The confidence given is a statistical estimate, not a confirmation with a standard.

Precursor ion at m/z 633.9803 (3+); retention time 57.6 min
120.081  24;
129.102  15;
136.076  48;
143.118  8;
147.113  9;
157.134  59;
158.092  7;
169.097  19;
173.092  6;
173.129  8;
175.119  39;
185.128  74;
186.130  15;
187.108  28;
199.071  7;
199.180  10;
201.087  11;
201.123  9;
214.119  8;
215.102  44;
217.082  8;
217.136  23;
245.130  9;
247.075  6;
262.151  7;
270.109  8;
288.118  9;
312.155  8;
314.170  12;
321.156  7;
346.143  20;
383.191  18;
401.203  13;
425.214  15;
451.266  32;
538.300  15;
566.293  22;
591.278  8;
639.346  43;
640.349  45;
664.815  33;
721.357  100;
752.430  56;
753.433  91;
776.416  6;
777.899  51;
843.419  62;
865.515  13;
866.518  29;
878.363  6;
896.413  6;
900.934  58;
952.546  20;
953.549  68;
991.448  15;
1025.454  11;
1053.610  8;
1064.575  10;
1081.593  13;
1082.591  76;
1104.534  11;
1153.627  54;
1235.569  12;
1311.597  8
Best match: VDMIIFRENTDDLYR
Confidence: 99%
Alternatives: none in contention
Modifications: none | Chemical formula: C83H130N22O27S | Theoretical neutral mass: 1898.9196 Da | Mass error: -0.3 ppm | Explained intensity: 38% | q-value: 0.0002 | Precursor neutral mass: 1898.919 Da | Order not shown by the fragments: N9-D11, L13-Y14
Peak identities: 120.081 = imm(F); 136.076 = imm(Y); 158.092 = y1-17; 175.119 = y1; 187.108 = a2; 215.102 = b2; 321.156 = y2-17; 346.143 = b3; 451.266 = y3; 566.293 = y4; 591.278 = y9^2+; 664.815 = y10^2+; 721.357 = y11^2+; 777.899 = y12^2+; 843.419 = y13^2+; 896.413 = y7; 900.934 = y14^2+; 1025.454 = y8; 1311.597 = y10-17

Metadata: The sample: organism: Metallosphaera javensis and Candidatus Micrarchaeota ARM-1; material: whole cells; treatment: co-culture with symbiont ARM-1. Protease used: trypsin. Mass spectrometer Orbitrap Exploris 480, fragmentation HCD.